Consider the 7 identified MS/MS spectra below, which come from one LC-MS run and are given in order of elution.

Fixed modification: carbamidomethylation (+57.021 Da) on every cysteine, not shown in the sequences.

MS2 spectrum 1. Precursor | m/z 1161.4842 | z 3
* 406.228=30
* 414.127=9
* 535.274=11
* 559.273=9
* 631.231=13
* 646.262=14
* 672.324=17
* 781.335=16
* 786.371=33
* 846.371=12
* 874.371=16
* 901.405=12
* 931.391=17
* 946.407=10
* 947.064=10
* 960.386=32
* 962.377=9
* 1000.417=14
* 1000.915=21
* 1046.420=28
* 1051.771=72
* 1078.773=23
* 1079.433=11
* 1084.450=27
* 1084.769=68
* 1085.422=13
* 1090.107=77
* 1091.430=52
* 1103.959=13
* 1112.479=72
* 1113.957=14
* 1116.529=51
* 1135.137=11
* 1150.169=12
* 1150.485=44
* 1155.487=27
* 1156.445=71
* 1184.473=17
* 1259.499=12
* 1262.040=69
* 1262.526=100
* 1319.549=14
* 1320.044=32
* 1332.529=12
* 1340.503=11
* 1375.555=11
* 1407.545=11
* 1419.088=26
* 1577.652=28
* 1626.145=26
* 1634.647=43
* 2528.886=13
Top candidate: TLN(+0.98)GGSDAQDGNQPQHNGESNEDSKDNHEASTK (prob. 90%)
Fragment ions:
| m/z | ion |
|---|---|
| 406.228 | y4 |
| 535.274 | y5 |
| 646.262 | b7 |
| 672.324 | y6 |
| 781.335 | y14 2+ |
| 786.371 | y7 |
| 874.371 | y16 2+ |
| 901.405 | y8 |
| 931.391 | y17 2+ |
| 960.386 | b10 |
| 1051.771 | y30 3+ |
| 1090.107 | y31 3+ |
| 1103.959 | y20-NH3 2+ |
| 1112.479 | y20 2+ |
| 1116.529 | y10 |
| 1155.487 | precursor-H2O 3+ |
| 1259.499 | b13 |
| 1262.040 | y23 2+ |
| 1319.549 | y24 2+ |
| 1320.044 | y24 2+ isotope |
| 1419.088 | y26 2+ |
| 1626.145 | y31-NH3 2+ |
| 1634.647 | y31 2+ |

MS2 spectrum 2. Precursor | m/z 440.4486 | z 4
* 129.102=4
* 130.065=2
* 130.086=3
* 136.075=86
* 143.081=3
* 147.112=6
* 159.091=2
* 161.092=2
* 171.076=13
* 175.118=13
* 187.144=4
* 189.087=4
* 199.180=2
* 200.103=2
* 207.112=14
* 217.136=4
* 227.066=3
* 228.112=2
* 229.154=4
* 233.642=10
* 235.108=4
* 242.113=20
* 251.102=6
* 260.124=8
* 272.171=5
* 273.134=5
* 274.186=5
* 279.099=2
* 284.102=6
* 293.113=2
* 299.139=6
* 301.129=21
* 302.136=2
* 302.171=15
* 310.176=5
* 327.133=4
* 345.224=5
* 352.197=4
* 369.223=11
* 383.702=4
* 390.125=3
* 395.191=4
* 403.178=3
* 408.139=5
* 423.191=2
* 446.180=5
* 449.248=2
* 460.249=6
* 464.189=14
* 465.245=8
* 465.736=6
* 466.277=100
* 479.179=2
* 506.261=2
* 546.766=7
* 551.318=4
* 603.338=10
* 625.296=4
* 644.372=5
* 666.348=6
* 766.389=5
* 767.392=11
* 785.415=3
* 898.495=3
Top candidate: STAYEDYYYHPPPR (prob. 99%)
Fragment ions:
| m/z | ion |
|---|---|
| 136.075 | Imm-Y |
| 161.092 | a2 |
| 171.076 | b2-H2O |
| 175.118 | y1 |
| 189.087 | b2 |
| 207.112 | int(AY-CO) |
| 233.642 | y4 2+ |
| 235.108 | int(AY) |
| 242.113 | b3-H2O |
| 251.102 | int(DY-CO) |
| 260.124 | b3 |
| 272.171 | y2 |
| 273.134 | int(YH-CO) |
| 279.099 | int(DY) |
| 293.113 | int(YE) |
| 299.139 | int(YY-CO) |
| 301.129 | int(YH) |
| 302.171 | y5 2+ |
| 327.133 | int(YY) |
| 352.197 | y3-NH3 |
| 369.223 | y3 |
| 383.702 | y6 2+ |
| 395.191 | a4 |
| 408.139 | int(YED) |
| 423.191 | b4 |
| 449.248 | y4-NH3 |
| 464.189 | int(YYH) |
| 466.277 | y4 |
| 479.179 | int(AYED) |
| 546.766 | y8 2+ |
| 603.338 | y5 |
| 766.389 | y6 |

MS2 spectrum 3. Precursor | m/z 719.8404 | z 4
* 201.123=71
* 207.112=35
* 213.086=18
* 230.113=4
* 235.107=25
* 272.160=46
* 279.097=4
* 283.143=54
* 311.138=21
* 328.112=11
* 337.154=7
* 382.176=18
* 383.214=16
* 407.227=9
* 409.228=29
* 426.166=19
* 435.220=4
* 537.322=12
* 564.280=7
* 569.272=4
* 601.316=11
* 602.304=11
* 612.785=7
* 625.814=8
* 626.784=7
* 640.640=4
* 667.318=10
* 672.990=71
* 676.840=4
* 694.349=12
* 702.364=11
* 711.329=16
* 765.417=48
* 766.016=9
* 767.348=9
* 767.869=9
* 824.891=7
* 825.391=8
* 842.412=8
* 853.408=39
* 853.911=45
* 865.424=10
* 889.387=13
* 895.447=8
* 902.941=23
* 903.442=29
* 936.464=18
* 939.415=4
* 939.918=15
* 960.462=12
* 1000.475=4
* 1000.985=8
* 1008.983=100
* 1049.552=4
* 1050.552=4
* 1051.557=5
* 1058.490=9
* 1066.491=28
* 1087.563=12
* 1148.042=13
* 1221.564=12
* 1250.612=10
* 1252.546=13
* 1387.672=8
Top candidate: TVAYFYDPDVGNFHYGAGHPMKPHR (prob. 99%)
Fragment ions:
| m/z | ion |
|---|---|
| 201.123 | b2 |
| 207.112 | int(AY-CO) |
| 213.086 | int(DP) |
| 235.107 | int(AY) |
| 272.160 | b3 |
| 279.097 | int(YD) |
| 283.143 | int(YF-CO) |
| 311.138 | int(YF) |
| 328.112 | int(DPD) |
| 382.176 | int(AYF) |
| 383.214 | y6 2+ |
| 407.227 | a4 |
| 409.228 | y3 |
| 426.166 | int(FYD) |
| 435.220 | b4 |
| 537.322 | y4 |
| 564.280 | b5-H2O |
| 569.272 | y15 3+ |
| 602.304 | y16 3+ |
| 625.814 | y11 2+ |
| 640.640 | y17 3+ |
| 672.990 | y18 3+ |
| 694.349 | y12 2+ |
| 711.329 | y19 3+ |
| 765.417 | y6 |
| 767.869 | y13 2+ |
| 824.891 | y14 2+ |
| 825.391 | y14 2+ isotope |
| 853.408 | y15 2+ |
| 853.911 | y15 2+ isotope |
| 902.941 | y16 2+ |
| 903.442 | y16 2+ isotope |
| 939.415 | b8-H2O |
| 960.462 | y17 2+ |
| 1000.475 | y18-NH3 2+ |
| 1000.985 | y18-NH3 2+ isotope |
| 1008.983 | y18 2+ |
| 1066.491 | y19 2+ |
| 1087.563 | y10 |
| 1148.042 | y20 2+ |
| 1221.564 | y21 2+ |
| 1250.612 | y11 |
| 1387.672 | y12 |

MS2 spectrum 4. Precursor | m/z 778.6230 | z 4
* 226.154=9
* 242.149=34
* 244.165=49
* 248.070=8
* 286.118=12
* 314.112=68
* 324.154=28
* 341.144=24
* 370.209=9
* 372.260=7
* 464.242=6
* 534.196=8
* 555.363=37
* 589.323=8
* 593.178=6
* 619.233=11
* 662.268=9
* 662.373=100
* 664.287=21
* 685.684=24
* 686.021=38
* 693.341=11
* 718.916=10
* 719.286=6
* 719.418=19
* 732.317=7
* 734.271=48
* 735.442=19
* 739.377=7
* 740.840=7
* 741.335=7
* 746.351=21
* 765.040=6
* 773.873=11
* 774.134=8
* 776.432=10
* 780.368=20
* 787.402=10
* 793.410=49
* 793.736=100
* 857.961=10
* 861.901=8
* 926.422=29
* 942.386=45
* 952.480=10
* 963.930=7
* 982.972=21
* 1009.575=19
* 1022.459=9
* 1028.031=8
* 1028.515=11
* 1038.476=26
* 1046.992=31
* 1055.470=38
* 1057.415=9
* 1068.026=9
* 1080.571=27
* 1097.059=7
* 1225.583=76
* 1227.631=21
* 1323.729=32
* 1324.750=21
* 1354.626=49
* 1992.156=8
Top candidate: SCSAQAEPPEPNEYDIPPASHVYSLKPK (prob. 90%)
Fragment ions:
| m/z | ion |
|---|---|
| 226.154 | y2-H2O |
| 244.165 | y2 |
| 248.070 | b2 |
| 324.154 | int(EPP) |
| 341.144 | int(EPN) |
| 372.260 | y3 |
| 534.196 | b5 |
| 619.233 | int(PNEYD) |
| 662.373 | y12 2+ |
| 664.287 | int(PPEPNE) |
| 685.684 | y18 3+ |
| 686.021 | y18 3+ isotope |
| 718.916 | y13 2+ |
| 732.317 | int(PNEYDI) |
| 734.271 | b7 |
| 735.442 | y6 |
| 776.432 | y14 2+ |
| 793.410 | y21 3+ |
| 857.961 | y15 2+ |
| 1028.031 | y18 2+ |
| 1057.415 | b10 |
| 1323.729 | y12 |

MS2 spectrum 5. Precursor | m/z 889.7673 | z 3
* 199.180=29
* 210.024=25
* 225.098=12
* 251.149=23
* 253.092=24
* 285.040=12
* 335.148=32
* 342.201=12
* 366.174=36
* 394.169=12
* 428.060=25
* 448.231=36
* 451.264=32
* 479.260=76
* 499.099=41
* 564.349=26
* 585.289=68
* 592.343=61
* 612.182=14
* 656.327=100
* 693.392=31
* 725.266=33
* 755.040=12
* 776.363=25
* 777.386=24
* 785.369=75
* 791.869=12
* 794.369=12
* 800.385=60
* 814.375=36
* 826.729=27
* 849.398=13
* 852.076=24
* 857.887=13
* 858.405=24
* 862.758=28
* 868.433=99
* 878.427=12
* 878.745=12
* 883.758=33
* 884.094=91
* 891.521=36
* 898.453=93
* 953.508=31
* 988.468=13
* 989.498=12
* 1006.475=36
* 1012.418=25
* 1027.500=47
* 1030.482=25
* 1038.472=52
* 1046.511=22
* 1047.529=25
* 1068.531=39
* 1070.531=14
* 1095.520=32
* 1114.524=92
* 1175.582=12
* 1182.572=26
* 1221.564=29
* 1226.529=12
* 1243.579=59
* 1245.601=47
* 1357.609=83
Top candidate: ILDHLTM(+15.99)IDNKNESELEAHLCR (prob. 99%)
Fragment ions:
| m/z | ion |
|---|---|
| 199.180 | a2 |
| 225.098 | int(DH-CO) |
| 251.149 | int(HL) |
| 253.092 | int(DH) |
| 335.148 | y2 |
| 342.201 | b3 |
| 366.174 | int(LDH) |
| 448.231 | y3 |
| 451.264 | a4 |
| 479.260 | b4 |
| 564.349 | a5 |
| 585.289 | y4 |
| 592.343 | b5 |
| 656.327 | y5 |
| 693.392 | b6 |
| 777.386 | b13 2+ |
| 785.369 | y6 |
| 791.869 | y13-NH3 2+ |
| 800.385 | y13 2+ |
| 814.375 | y20 3+ |
| 857.887 | y14 2+ |
| 868.433 | precursor-CH4SO 3+ |
| 883.758 | precursor-H2O 3+ |
| 884.094 | precursor-NH3 3+ |
| 898.453 | y7 |
| 953.508 | b8 |
| 1006.475 | b17 2+ |
| 1027.500 | y8 |
| 1038.472 | y17 2+ |
| 1068.531 | b9 |
| 1114.524 | y9 |
| 1182.572 | b10 |
| 1226.529 | y10-NH3 |
| 1243.579 | y10 |
| 1357.609 | y11 |

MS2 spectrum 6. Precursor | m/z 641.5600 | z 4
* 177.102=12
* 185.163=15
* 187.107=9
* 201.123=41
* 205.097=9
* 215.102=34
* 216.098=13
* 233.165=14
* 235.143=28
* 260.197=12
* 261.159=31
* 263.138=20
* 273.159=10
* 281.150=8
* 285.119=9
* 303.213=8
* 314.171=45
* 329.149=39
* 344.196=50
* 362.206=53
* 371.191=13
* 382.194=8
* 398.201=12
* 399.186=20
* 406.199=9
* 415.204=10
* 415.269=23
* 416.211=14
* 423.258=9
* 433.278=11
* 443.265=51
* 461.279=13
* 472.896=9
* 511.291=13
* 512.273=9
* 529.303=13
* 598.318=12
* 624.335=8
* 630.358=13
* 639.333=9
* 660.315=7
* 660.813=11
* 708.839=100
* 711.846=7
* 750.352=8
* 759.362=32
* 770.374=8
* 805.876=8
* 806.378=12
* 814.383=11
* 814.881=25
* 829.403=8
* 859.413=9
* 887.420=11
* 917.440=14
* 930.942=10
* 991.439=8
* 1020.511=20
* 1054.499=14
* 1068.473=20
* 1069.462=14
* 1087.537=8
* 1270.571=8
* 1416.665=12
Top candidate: QSSLLSSSGAQTPGAHHFMSEYLK (prob. 99%)
Fragment ions:
| m/z | ion |
|---|---|
| 216.098 | b2 |
| 260.197 | y2 |
| 285.119 | b3-H2O |
| 398.201 | b4-H2O |
| 399.186 | b4-NH3 |
| 406.199 | int(EYL) |
| 416.211 | b4 |
| 423.258 | y3 |
| 472.896 | y12 3+ |
| 511.291 | b5-H2O |
| 512.273 | b5-NH3 |
| 529.303 | b5 |
| 598.318 | b6-H2O |
| 639.333 | y5 |
| 660.315 | y11 2+ |
| 660.813 | y11 2+ isotope |
| 708.839 | y12 2+ |
| 750.352 | y13-H2O 2+ |
| 759.362 | y13 2+ |
| 770.374 | y6 |
| 806.378 | b23 3+ |
| 814.383 | y14-H2O 2+ |
| 814.881 | b17-H2O 2+ |
| 829.403 | b9-H2O |
| 887.420 | y16 2+ |
| 917.440 | y7 |
| 930.942 | y17 2+ |
| 1054.499 | y8 |
| 1416.665 | y12 |

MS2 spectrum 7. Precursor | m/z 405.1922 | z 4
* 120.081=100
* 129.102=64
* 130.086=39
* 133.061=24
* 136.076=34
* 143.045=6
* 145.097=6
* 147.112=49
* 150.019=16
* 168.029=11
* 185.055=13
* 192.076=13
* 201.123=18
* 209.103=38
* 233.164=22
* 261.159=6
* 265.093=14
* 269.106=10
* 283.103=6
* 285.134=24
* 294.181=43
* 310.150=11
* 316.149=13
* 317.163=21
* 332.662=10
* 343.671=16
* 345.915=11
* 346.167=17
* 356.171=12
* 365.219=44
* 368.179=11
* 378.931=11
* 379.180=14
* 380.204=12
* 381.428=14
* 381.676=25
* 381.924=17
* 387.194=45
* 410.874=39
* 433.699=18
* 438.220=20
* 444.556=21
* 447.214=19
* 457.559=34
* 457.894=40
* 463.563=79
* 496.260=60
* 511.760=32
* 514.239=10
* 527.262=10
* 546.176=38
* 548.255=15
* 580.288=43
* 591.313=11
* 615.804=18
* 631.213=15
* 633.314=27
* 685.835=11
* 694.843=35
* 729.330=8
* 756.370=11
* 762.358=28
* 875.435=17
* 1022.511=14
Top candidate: NN(+0.98)GTAHFLEHMAFK (prob. 95%) or N(+0.98)NGTAHFLEHMAFK (prob. 5%)
Positional isomers that this scan does not fully resolve.
Fragment ions for the first candidate:
| m/z | ion |
|---|---|
| 120.081 | Imm-F |
| 129.102 | y1-H2O |
| 130.086 | y1-NH3 |
| 147.112 | y1 |
| 209.103 | int(AH) |
| 233.164 | int(FL-CO) |
| 261.159 | int(FL) |
| 269.106 | int(HM) |
| 285.134 | int(HF) |
| 294.181 | y2 |
| 310.150 | int(TAH) |
| 317.163 | y5 2+ |
| 356.171 | int(AHF) |
| 365.219 | y3 |
| 381.676 | y6 2+ |
| 387.194 | y9 3+ |
| 410.874 | y10 3+ |
| 438.220 | y7 2+ |
| 444.556 | y11 3+ |
| 463.563 | y12 3+ |
| 496.260 | y4 |
| 511.760 | y8 2+ |
| 527.262 | int(HFLE) |
| 580.288 | y9 2+ |
| 615.804 | y10 2+ |
| 633.314 | y5 |
| 685.835 | y12-H2O 2+ |
| 694.843 | y12 2+ |
| 762.358 | y6 |
| 875.435 | y7 |
| 1022.511 | y8 |

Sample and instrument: Biological source: Homo sapiens. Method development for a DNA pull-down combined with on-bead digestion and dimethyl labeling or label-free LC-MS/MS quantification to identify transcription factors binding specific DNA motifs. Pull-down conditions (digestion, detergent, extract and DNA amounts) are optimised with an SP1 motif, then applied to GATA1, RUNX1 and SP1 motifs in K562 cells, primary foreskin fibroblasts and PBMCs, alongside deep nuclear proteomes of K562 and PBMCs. Recorded for this sample: strain: K562; treatment: none (nuclear proteome); extract: nuclear extract, FASP digest; method: label-free, SAX fractionation; fraction: SAX pH 5. Digested with trypsin. Fragmentation: HCD.